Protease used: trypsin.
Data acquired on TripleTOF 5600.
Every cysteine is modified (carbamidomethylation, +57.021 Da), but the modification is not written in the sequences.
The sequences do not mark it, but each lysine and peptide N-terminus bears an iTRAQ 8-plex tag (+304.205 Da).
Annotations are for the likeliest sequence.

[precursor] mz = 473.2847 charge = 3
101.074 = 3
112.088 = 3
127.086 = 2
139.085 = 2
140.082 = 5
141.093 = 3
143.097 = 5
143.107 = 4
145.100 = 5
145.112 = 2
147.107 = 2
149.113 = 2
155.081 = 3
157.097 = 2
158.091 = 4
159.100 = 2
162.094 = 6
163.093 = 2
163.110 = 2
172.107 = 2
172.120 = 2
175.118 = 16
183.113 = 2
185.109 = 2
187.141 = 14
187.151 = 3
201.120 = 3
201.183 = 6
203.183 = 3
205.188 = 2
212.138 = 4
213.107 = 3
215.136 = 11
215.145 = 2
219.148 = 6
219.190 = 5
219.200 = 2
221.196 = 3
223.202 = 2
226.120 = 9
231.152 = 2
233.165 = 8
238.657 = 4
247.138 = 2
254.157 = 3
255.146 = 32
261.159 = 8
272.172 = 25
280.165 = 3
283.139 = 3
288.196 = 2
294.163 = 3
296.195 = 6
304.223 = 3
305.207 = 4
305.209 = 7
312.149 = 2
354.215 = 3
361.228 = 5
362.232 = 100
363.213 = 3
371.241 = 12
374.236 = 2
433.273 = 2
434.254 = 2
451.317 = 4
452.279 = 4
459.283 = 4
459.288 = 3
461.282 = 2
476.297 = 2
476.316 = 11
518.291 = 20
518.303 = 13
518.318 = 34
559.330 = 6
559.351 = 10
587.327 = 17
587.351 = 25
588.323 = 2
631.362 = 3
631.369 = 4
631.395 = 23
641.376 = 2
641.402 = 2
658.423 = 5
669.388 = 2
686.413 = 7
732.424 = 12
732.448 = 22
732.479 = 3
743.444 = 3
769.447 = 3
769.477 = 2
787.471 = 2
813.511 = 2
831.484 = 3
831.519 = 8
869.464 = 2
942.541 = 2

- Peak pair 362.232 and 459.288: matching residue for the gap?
  A residue mass of 97.053, that of proline (P), matches the observed gap of 97.056.

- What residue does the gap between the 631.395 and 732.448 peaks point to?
  Measured gap 101.053 versus residue mass 101.048: a match to threonine (T).

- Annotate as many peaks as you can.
  y(1) = 175.118; y(2) = 272.172; y(3) = 371.241; y(4) = 518.303; y(5) = 631.395; y(6) = 732.448; y(7) = 831.519; b(1) = 362.232; b(2) = 459.288; b(3) = 587.351; b(4) = 686.413; b(5) = 787.471; y(1)-NH3 = 158.091; y(2)-NH3 = 255.146; y(3)-NH3 = 354.215; y(7)-H2O = 813.511; y(8)-NH3 = 942.541; b(4)-NH3 = 669.388; b(5)-H2O = 769.447; a(3) = 559.351; a(4) = 658.423; internal-PQ = 226.120; internal-LF-CO = 233.165; internal-LF = 261.159; R-NH3 immonium = 112.088

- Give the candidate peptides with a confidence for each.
  GPQVTLFVPR 0.99

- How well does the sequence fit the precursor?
  m/z (calc) = 473.2871; error = -5.2 ppm.

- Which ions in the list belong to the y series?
  y1, y2, y3, y4, y5, y6 and y7.